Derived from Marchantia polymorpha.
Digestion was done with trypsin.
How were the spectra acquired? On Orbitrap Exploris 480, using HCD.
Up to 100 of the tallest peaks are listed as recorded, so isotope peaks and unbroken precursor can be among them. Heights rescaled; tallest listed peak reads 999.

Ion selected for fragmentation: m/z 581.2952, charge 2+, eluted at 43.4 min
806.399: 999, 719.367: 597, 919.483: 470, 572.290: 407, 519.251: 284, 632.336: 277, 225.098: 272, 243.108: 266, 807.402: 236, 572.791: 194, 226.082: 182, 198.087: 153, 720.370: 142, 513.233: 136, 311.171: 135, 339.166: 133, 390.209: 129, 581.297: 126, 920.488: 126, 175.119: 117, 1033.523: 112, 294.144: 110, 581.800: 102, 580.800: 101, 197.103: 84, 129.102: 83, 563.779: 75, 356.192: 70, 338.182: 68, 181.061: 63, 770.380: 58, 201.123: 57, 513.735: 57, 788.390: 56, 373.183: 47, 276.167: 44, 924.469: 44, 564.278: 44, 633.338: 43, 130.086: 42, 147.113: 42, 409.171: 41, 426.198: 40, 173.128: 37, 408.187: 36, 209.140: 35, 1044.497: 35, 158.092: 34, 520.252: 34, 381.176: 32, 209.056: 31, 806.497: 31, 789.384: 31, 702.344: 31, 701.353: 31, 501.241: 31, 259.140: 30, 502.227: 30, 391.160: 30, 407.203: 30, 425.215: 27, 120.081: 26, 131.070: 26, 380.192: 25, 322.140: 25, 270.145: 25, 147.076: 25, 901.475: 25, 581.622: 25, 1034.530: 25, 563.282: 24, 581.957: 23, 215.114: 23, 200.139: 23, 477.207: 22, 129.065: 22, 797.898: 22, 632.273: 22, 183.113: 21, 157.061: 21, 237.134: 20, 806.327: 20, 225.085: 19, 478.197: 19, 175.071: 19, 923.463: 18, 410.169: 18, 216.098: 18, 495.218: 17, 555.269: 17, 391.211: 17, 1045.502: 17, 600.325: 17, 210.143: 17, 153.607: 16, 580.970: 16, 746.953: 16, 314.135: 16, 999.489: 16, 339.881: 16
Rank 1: QNLSSIENTR [99%]
Chemical formula: C46H80N16O19 | Calculated mass: 1160.5786 Da | Intensity explained: 77% | Bond coverage: 9 of 9 | Protein: Putative protein TIC 214 N-terminal part (TIC214, P12221) | Residues: 498-507 | Precursor neutral mass: 1160.576 Da
Labelled peaks: y7 806.399, y6 719.367, y8 919.483, precursor-H2O^2+ 572.290, y4 519.251, y5 632.336, b2-H2O 225.098, b2 243.108, y7 13C 807.402, precursor-H2O^2+ 13C 572.791, b2-NH3 226.082, NT-H2O internal 198.087, y6 13C 720.370, b5-NH3 513.233, b3-NH3 339.166, y3 390.209, precursor^2+ 581.297, y8 13C 920.488, y1 175.119, y9 1033.523, precursor^2+ 13C 581.800, b3 356.192, b3-H2O 338.182, LS internal 201.123, y7-H2O 788.390, y3-NH3 373.183, y2 276.167, y5 13C 633.338, b4-NH3 426.198, LS-CO internal 173.128, y1-NH3 158.092, y4 13C 520.252, y6-NH3 702.344, y6-H2O 701.353, y4-H2O 501.241, y2-NH3 259.140, y4-NH3 502.227, b4-H2O 425.215, SS-CO internal 147.076, y8-H2O 901.475, y9 13C 1034.530, a2 215.114, LS-H2O internal 183.113, SS-H2O internal 157.061, SS internal 175.071, NT internal 216.098, y3 13C 391.211